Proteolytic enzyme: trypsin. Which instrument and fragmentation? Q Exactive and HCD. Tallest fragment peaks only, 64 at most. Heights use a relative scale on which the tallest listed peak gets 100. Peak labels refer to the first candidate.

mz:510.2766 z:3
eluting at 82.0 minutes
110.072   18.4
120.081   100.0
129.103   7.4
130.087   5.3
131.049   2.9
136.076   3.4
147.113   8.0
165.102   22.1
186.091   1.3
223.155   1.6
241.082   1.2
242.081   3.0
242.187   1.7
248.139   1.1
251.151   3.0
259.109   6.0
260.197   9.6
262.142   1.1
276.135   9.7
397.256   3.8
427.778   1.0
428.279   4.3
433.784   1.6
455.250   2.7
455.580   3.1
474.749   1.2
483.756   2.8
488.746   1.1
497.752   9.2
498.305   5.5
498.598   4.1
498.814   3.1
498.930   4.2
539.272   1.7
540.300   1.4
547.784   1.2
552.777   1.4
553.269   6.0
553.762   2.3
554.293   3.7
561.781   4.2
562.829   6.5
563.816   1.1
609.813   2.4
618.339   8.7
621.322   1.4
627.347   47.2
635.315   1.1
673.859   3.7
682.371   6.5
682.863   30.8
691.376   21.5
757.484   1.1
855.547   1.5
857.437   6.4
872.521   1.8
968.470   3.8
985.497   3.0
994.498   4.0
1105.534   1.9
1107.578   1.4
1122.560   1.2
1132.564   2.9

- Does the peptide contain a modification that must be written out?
  None to report.

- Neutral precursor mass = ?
  M = (m/z − 1.00728) × 3 = 1527.808 Da.

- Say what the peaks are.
  147.11 -> y1; 260.20 -> y2; 397.26 -> y3; 433.78 -> y7^2; 498.31 -> y8^2; 562.83 -> y9^2; 627.35 -> y10^2; 691.38 -> y11^2; 276.14 -> b2; 1132.56 -> b9; 635.32 -> b10^2; 129.10 -> y1-18; 130.09 -> y1-17; 242.19 -> y2-18; 618.34 -> y10-18^2; 682.37 -> y11-18^2; 259.11 -> b2-17; 248.14 -> a2; 223.16 -> internal LH-28; 251.15 -> internal LH; 110.07 -> imm H; 120.08 -> imm F

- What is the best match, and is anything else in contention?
  FQEEERSLLHLK, probability 0.99

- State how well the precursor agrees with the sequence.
  Referenced to the computed m/z of 510.2755, the error is +2.2 ppm.